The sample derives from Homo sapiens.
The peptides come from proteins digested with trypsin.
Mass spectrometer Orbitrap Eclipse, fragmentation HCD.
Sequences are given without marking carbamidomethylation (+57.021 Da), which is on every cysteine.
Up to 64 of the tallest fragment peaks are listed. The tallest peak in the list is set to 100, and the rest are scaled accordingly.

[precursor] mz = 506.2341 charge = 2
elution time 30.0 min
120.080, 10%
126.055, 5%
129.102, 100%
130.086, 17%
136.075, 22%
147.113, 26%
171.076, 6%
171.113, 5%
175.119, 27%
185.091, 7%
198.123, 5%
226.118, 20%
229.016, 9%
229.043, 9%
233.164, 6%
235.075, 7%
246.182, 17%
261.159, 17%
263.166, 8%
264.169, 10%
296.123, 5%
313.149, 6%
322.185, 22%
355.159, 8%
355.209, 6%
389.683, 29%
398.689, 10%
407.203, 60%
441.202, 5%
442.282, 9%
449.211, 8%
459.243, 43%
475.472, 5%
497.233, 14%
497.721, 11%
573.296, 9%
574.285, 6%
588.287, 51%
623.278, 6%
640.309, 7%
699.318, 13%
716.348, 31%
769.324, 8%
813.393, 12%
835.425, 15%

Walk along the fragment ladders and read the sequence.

Precursor at m/z 506.2341 and 2+, hence neutral mass 1010.454 Da.

Stepping through the y ions from the C-terminus, beginning from water plus a proton (19.018):
y1 175.119: +156.101 = R
y2 322.185: +147.066 = F
y3 459.243: +137.058 = H
y4 588.287: +129.044 = E
y5 716.348: +128.061 = Q
y6 813.393: +97.045 = P
MH+ - last y ion: 198.07 = a gap, left open

Result: [198.07]PQEHFR, incomplete where a mass is shown.

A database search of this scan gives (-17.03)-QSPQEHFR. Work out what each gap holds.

198.07 = (-17.03)-QS (calculated 198.064)
The whole peptide comes to 1010.457 Da, against 1010.454 measured.

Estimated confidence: 0.99
Ions assigned:
ion	m/z
y6^2	407.20
y4	588.29
y3	459.24
y5	716.35
y1	175.12
y2	322.19
PQ internal	226.12
prec-H2O^2	497.23
y5-NH3	699.32
y6	813.39
prec-NH3^2	497.72
Imm-F	120.08
y6-NH3^2	398.69
PQE internal	355.16
SP internal	185.09
a2	171.08
SPQ internal	313.15
b3	296.12
PQ-CO internal	198.12